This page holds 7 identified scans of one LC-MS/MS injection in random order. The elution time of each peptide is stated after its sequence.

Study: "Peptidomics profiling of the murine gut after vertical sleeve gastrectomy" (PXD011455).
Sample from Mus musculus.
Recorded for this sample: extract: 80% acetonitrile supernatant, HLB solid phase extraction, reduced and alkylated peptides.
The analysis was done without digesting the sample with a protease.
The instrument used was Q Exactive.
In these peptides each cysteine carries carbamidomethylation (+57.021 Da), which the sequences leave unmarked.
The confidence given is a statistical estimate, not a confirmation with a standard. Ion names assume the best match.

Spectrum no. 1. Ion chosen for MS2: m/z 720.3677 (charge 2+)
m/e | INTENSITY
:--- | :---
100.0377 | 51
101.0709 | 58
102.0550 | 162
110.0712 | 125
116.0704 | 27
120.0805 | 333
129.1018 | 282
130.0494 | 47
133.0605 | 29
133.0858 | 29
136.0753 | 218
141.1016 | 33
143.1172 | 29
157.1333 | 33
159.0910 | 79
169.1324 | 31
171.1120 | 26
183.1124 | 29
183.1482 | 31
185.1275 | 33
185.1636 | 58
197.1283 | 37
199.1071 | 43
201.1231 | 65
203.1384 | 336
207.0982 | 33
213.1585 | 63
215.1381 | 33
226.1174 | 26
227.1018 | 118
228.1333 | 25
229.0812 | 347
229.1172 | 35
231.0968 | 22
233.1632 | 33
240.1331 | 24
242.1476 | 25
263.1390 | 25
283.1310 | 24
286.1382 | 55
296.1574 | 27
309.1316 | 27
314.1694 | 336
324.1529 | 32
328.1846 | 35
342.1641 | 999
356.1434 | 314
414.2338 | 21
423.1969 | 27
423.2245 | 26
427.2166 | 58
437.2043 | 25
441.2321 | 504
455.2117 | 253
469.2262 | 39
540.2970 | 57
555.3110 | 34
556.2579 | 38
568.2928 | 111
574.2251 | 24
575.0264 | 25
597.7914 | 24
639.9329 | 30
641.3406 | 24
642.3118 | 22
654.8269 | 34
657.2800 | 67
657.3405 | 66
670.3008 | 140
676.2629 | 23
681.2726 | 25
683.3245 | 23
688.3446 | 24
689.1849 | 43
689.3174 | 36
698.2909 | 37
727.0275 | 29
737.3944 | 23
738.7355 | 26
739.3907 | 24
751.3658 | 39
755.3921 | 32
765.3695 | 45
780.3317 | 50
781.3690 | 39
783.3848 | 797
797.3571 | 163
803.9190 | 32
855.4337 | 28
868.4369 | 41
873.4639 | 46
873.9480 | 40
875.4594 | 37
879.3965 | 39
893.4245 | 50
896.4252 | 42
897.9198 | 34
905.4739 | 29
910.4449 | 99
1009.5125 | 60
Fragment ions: 100.0377 is b1 | 102.0550 is imm E | 185.1275 is y2-H2O | 185.1636 is internal-LV-CO | 199.1071 is internal-PE-CO | 201.1231 is internal-EV-CO | 203.1384 is y2 | 213.1585 is internal-LV | 227.1018 is internal-PE | 228.1333 is internal-NL | 229.0812 is b2 | 229.1172 is internal-EV | 314.1694 is a3 | 324.1529 is b3-H2O | 328.1846 is internal-LVD | 342.1641 is b3 | 356.1434 is internal-PEE | 423.2245 is b4-H2O | 441.2321 is b4 | 455.2117 is internal-PEEV | 469.2262 is internal-LPEE | 556.2579 is b5 | 568.2928 is internal-PEEVL | 657.3405 is y6 | 670.3008 is b6 | 755.3921 is a7 | 765.3695 is b7-H2O | 783.3848 is b7
ID: (ac)-GELVDNLPEEVLA (99%)
tR = 85.8 min

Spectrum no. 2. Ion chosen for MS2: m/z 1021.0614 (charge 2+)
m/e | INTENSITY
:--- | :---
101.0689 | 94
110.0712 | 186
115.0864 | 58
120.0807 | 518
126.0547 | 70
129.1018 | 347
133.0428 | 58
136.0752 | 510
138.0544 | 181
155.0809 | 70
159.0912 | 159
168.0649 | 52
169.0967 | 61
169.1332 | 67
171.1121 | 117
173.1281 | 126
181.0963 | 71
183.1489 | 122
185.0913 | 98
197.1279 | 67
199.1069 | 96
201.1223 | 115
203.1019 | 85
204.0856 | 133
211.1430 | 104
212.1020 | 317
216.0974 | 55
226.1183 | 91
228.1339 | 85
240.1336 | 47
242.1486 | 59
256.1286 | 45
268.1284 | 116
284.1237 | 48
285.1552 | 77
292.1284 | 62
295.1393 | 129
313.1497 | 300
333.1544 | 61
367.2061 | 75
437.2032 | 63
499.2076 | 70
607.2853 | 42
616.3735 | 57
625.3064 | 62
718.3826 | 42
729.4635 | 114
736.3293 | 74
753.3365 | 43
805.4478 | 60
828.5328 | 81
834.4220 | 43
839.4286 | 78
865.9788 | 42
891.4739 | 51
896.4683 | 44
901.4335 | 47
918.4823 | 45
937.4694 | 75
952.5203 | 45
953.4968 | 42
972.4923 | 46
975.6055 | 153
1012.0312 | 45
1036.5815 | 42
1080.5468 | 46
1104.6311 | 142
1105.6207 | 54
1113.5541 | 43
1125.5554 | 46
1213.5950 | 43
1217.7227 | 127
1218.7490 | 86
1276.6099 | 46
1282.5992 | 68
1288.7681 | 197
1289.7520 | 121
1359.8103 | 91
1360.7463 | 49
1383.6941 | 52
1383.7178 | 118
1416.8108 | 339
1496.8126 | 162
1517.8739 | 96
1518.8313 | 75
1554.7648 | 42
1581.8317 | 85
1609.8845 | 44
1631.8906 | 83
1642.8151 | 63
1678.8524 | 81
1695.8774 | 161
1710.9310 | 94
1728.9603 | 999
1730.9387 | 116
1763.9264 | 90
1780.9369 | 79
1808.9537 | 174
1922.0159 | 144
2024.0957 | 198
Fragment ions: 120.0807 is imm F | 155.0809 is internal-GP | 171.1121 is internal-PT-CO | 181.0963 is internal-PT-H2O | 199.1069 is internal-PT | 212.1020 is b3 | 216.0974 is internal-NT | 228.1339 is internal-NI | 256.1286 is internal-GPT | 285.1552 is a4 | 295.1393 is b4-H2O | 313.1497 is b4 | 607.2853 is b7-H2O | 616.3735 is y5 | 625.3064 is b7 | 729.4635 is y6 | 736.3293 is b9-NH3 | 828.5328 is y7 | 839.4286 is b17-H2O++ | 896.4683 is b18-NH3++ | 937.4694 is b11 | 952.5203 is b19-H2O++ | 975.6055 is y8 | 1104.6311 is y9 | 1213.5950 is b13 | 1217.7227 is y10 | 1288.7681 is y11 | 1359.8103 is y12 | 1416.8108 is y13 | 1517.8739 is y14 | 1581.8317 is b16 | 1631.8906 is y15 | 1678.8524 is b17-NH3 | 1695.8774 is b17 | 1710.9310 is y16-H2O | 1728.9603 is y16 | 1808.9537 is b18 | 1922.0159 is b19
ID: GGPTPNTGAALEFVLRNILT (99%)
tR = 79.3 min

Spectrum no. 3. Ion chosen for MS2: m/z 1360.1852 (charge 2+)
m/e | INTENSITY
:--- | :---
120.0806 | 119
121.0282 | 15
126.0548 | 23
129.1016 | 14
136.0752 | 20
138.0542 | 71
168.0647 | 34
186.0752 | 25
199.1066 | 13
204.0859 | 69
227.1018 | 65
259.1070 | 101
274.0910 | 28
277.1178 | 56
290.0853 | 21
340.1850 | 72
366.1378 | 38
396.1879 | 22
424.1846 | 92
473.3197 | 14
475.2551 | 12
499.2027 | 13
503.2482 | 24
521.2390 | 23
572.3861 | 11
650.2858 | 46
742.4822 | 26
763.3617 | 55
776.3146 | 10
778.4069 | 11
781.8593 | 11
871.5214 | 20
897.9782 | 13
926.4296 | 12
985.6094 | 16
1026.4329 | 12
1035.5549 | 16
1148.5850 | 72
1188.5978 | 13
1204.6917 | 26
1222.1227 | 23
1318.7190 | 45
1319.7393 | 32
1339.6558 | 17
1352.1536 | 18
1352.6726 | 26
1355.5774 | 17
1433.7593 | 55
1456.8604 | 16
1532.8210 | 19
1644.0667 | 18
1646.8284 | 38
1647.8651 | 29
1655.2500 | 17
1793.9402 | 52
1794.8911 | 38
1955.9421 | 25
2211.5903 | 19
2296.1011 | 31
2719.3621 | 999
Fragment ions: 120.0806 is imm F | 129.1016 is y1-H2O | 136.0752 is imm Y | 259.1070 is b2-H2O | 277.1178 is b2 | 340.1850 is internal-PEL | 396.1879 is a3 | 424.1846 is b3 | 473.3197 is y4 | 503.2482 is internal-PELY | 521.2390 is b4 | 572.3861 is y5 | 650.2858 is b5 | 742.4822 is y7 | 763.3617 is b6 | 871.5214 is y8 | 926.4296 is b7 | 1035.5549 is y18++ | 1148.5850 is y20++ | 1204.6917 is y11 | 1222.1227 is y21++ | 1318.7190 is y12 | 1433.7593 is y13 | 1532.8210 is y14 | 1793.9402 is y16 | 2719.3621 is parent
ID: (ac)-SFFPELYFNVDNGYLEGLVRGLK (99%)
tR = 86.9 min

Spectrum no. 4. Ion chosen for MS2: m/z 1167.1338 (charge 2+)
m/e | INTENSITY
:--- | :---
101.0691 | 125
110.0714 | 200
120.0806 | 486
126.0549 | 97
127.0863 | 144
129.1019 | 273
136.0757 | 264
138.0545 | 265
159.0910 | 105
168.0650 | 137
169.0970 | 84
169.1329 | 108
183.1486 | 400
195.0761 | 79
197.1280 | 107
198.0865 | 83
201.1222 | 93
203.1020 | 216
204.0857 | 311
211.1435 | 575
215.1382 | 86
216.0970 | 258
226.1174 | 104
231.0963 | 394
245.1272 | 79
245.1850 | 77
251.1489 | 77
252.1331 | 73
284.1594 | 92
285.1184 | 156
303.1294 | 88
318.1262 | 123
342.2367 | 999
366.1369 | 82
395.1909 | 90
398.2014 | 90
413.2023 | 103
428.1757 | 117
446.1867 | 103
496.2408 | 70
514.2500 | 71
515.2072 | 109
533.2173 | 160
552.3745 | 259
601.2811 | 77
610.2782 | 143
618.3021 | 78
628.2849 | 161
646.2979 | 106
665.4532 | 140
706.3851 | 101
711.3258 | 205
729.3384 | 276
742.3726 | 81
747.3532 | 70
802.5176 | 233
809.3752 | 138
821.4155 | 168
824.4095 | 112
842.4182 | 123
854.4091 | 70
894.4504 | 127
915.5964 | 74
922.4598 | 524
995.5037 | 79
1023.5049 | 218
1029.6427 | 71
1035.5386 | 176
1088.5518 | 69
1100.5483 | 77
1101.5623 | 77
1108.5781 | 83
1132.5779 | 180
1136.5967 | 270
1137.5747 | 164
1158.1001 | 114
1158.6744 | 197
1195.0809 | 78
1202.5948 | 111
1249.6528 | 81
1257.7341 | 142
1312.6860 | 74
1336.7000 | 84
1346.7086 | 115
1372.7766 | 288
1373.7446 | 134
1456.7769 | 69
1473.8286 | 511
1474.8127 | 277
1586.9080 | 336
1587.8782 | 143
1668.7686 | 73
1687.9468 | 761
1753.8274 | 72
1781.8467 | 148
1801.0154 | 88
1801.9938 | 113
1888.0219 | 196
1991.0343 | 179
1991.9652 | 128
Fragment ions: 101.0691 is imm Q | 110.0714 is imm H | 203.1020 is a2 | 231.0963 is b2 | 245.1850 is y2 | 285.1184 is internal-SQS-H2O | 303.1294 is internal-SQS | 318.1262 is b3 | 342.2367 is y3 | 428.1757 is b4-H2O | 446.1867 is b4 | 515.2072 is b5-H2O | 533.2173 is b5 | 552.3745 is y5 | 618.3021 is a6 | 628.2849 is b6-H2O | 646.2979 is b6 | 665.4532 is y6 | 729.3384 is b7-H2O | 747.3532 is b7 | 802.5176 is y7 | 842.4182 is b8-H2O | 915.5964 is y8 | 1029.6427 is y9 | 1101.5623 is b20++ | 1158.1001 is parent-H2O++ | 1158.6744 is y10 | 1257.7341 is y11 | 1372.7766 is y12 | 1456.7769 is y13-NH3 | 1473.8286 is y13 | 1586.9080 is y14 | 1668.7686 is b15 | 1687.9468 is y15 | 1781.8467 is b16 | 1801.0154 is y16
ID: TESQSLTLTDVENLHLPLPLL (99%)
tR = 79.4 min

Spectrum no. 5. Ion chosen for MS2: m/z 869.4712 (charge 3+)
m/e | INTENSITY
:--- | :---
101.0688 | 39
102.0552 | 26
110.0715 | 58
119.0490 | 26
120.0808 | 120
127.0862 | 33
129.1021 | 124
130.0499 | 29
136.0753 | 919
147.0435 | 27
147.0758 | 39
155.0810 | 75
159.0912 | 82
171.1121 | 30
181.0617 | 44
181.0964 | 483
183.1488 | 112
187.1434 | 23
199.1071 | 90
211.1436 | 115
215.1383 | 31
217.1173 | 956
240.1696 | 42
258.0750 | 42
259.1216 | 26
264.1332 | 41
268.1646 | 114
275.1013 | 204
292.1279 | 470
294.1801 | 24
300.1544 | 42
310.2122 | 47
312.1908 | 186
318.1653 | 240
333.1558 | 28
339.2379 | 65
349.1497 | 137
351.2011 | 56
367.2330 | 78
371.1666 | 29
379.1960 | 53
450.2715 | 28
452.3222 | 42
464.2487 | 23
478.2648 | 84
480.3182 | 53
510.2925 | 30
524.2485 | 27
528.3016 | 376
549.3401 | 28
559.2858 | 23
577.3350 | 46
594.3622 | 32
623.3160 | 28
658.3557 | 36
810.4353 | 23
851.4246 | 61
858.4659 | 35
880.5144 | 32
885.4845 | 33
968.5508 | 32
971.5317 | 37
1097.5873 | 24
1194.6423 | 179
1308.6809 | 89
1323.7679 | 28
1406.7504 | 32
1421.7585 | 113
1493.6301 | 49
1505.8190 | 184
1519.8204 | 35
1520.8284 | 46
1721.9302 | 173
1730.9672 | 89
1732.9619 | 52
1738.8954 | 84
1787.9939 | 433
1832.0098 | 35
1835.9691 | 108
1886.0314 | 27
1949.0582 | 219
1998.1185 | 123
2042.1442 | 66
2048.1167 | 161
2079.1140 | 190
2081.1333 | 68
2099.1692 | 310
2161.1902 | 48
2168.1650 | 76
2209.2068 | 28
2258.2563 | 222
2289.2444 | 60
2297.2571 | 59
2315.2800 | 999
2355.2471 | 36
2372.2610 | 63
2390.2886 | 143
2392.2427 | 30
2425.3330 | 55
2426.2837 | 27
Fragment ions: 102.0552 is y1-H2O | 127.0862 is internal-GP-CO | 136.0753 is imm Y | 155.0810 is internal-GP | 159.0912 is imm W | 171.1121 is internal-AV | 183.1488 is internal-PI-CO | 187.1434 is internal-IT-CO | 199.1071 is y2-H2O | 211.1436 is internal-PI | 215.1383 is internal-IT | 217.1173 is y2 | 264.1332 is a2 | 268.1646 is internal-GPI | 275.1013 is b2-NH3 | 292.1279 is b2 | 294.1801 is internal-PIT-H2O | 300.1544 is y3-H2O | 310.2122 is internal-PIV | 312.1908 is internal-PIT | 318.1653 is y3 | 349.1497 is b3 | 367.2330 is internal-GPIV | 510.2925 is y5-H2O | 528.3016 is y5 | 559.2858 is b5 | 658.3557 is b6 | 885.4845 is b8 | 968.5508 is y9 | 1323.7679 is y12 | 1421.7585 is y13-NH3 | 1721.9302 is y15 | 1835.9691 is y16 | 1949.0582 is y17 | 2048.1167 is y18 | 2079.1140 is b18 | 2161.1902 is y19 | 2258.2563 is y20 | 2289.2444 is b20 | 2297.2571 is y21-H2O | 2315.2800 is y21 | 2372.2610 is b21-H2O | 2390.2886 is b21 | 2425.3330 is y22-H2O
ID: YQGPIVLNPWDQVKRNAVPITPT (99%)
tR = 58.9 min

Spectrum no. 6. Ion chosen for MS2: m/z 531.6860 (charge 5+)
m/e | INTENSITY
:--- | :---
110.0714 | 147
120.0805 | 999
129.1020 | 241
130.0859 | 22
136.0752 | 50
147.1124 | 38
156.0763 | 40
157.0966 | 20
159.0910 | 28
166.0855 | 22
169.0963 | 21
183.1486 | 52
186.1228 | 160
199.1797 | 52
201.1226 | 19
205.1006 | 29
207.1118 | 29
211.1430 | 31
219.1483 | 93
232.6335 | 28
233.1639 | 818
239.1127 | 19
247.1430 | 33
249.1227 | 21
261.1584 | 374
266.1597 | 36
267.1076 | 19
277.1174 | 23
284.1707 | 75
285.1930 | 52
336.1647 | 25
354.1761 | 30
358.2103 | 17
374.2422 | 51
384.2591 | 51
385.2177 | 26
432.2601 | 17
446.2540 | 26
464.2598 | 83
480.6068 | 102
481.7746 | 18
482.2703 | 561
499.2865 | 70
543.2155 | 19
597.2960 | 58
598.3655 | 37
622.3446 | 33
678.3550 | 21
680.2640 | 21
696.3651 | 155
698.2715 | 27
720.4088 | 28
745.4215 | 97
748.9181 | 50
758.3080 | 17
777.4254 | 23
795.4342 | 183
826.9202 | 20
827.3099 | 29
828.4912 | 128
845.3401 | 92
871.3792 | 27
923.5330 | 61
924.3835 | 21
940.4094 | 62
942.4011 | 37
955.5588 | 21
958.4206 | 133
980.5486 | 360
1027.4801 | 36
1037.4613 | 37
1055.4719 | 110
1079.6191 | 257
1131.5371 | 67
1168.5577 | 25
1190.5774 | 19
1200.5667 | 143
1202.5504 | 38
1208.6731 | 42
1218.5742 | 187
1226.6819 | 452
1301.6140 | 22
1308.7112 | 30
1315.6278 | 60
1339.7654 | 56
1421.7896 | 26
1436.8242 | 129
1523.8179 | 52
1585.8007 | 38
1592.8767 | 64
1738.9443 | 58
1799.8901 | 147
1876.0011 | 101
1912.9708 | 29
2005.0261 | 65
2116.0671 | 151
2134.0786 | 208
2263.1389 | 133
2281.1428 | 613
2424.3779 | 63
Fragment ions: 110.0714 is imm H | 120.0805 is imm F | 129.1020 is y1-H2O | 130.0859 is y1-NH3 | 147.1124 is y1 | 157.0966 is internal-VG | 183.1486 is internal-PL-CO | 186.1228 is internal-GK | 211.1430 is internal-PL | 219.1483 is internal-FV-CO | 232.6335 is y4-H2O++ | 233.1639 is a2 | 239.1127 is internal-TH | 247.1430 is internal-FV | 249.1227 is internal-FE-CO | 261.1584 is b2 | 266.1597 is y2-H2O | 267.1076 is internal-EH | 277.1174 is internal-FE | 284.1707 is y2 | 285.1930 is internal-VGK | 336.1647 is internal-PTH | 358.2103 is internal-PLF | 374.2422 is b3 | 384.2591 is internal-VGKV | 385.2177 is y3 | 432.2601 is internal-FVGK | 464.2598 is y4-H2O | 481.7746 is y9-H2O++ | 482.2703 is y4 | 543.2155 is internal-FEEH | 597.2960 is y5 | 678.3550 is y6-H2O | 696.3651 is y6 | 777.4254 is y7-H2O | 795.4342 is y7 | 923.5330 is y8 | 980.5486 is y9 | 1079.6191 is y10 | 1131.5371 is b9 | 1190.5774 is a10 | 1200.5667 is b10-H2O | 1208.6731 is y11-H2O | 1218.5742 is b10 | 1226.6819 is y11 | 1315.6278 is b11 | 1339.7654 is y12 | 1436.8242 is y13 | 1738.9443 is y16 | 1876.0011 is y17 | 2005.0261 is y18 | 2116.0671 is y19-H2O | 2134.0786 is y19 | 2263.1389 is y20-H2O | 2281.1428 is y20
ID: FIIFEEHSQSPLFVGKVVDPTHK (99%)
tR = 52.6 min

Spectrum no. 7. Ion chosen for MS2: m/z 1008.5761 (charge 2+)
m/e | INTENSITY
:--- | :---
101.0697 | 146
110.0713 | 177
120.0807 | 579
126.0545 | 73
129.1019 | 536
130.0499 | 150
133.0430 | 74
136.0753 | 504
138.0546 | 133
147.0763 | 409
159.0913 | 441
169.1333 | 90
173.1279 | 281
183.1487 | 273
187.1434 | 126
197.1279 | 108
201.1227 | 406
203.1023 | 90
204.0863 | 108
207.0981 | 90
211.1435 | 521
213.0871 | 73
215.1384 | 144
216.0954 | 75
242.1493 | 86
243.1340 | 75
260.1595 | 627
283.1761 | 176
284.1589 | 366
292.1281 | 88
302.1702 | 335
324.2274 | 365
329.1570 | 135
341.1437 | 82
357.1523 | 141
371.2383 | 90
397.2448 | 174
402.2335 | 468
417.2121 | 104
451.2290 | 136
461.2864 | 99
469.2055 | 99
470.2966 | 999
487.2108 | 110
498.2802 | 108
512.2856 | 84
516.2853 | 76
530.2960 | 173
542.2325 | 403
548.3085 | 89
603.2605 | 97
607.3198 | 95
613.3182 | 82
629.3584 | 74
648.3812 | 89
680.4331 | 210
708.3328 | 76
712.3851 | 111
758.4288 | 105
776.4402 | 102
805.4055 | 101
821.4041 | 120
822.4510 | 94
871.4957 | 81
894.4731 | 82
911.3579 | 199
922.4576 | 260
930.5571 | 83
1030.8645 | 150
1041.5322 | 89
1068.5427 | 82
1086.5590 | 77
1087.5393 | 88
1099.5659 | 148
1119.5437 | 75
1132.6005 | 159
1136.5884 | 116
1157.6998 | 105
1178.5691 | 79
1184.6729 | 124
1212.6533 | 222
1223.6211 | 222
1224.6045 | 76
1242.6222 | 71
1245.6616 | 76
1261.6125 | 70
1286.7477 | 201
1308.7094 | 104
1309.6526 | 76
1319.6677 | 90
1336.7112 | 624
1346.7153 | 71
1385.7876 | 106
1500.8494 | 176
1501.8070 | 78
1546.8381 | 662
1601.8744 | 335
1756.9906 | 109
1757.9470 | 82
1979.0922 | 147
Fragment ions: 101.0697 is imm Q | 110.0713 is imm H | 130.0499 is y1-NH3 | 147.0763 is y1 | 173.1279 is a2 | 201.1227 is b2 | 242.1493 is y2-H2O | 243.1340 is y2-NH3 | 260.1595 is y2 | 284.1589 is b3-H2O | 302.1702 is b3 | 324.2274 is internal-LPL | 397.2448 is b4-H2O | 461.2864 is internal-LHLP | 470.2966 is y4 | 613.3182 is b6-H2O | 680.4331 is y6 | 712.3851 is b7-H2O | 822.4510 is b15++ | 1068.5427 is b10-H2O | 1086.5590 is b10 | 1157.6998 is y10 | 1223.6211 is b11 | 1286.7477 is y11 | 1308.7094 is a12 | 1319.6677 is b12-NH3 | 1336.7112 is b12 | 1385.7876 is y12 | 1500.8494 is y13 | 1546.8381 is b14 | 1601.8744 is y14 | 1756.9906 is b16
ID: SLTLTDVENLHLPLPLLQ (99%)
tR = 79.0 min